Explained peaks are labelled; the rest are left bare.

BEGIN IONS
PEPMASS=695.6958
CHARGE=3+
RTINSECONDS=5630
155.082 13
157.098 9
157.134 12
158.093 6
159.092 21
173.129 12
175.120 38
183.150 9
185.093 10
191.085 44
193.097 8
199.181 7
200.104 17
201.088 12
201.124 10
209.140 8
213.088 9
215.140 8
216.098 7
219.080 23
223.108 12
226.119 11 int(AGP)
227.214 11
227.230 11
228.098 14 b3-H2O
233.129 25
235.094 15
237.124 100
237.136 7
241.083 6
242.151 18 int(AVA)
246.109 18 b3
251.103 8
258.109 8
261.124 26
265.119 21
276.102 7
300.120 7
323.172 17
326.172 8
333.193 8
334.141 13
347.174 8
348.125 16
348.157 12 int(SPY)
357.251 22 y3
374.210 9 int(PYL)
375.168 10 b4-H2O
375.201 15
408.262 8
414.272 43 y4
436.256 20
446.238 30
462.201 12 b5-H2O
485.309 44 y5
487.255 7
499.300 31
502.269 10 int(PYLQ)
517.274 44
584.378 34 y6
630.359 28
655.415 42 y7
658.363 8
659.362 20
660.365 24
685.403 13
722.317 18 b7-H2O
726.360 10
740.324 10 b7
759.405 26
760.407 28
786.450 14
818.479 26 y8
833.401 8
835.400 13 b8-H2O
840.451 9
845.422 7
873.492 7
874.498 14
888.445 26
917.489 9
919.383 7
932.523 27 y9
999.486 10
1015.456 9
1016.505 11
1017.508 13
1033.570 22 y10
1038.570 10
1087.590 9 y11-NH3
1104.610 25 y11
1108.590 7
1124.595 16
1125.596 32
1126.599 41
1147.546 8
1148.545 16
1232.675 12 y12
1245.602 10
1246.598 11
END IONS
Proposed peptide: SGTFSPYLQATNYAVAGPLK (0.99)
Elemental formula: C96H145N23O29; Monoisotopic mass: 2084.0579 Da; Precursor mass error: +3.7 ppm; Intensity explained: 27%; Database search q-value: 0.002; Source protein: Cytochrome b-c1 complex subunit Rieske, mitochondrial (uqcrfs1, A7MCR1); Position in protein: 8-27; Taxon: Danio rerio; Observed mass: 2084.066 Da; Residues the ladder does not order: S1-T3, F4-Y7, P18-K20

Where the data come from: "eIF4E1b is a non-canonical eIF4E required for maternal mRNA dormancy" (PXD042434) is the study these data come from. The biological source of the sample is Danio rerio. Anti-GFP agarose immunoprecipitation from oocyte or embryo lysates, on-bead tryptic digestion; nanoLC (PepMap C18, 120 min gradient) on Orbitrap Exploris 480 or Orbitrap Eclipse with FAIMS, data-dependent acquisition. Proteins were digested with trypsin. MS/MS fragmentation: HCD.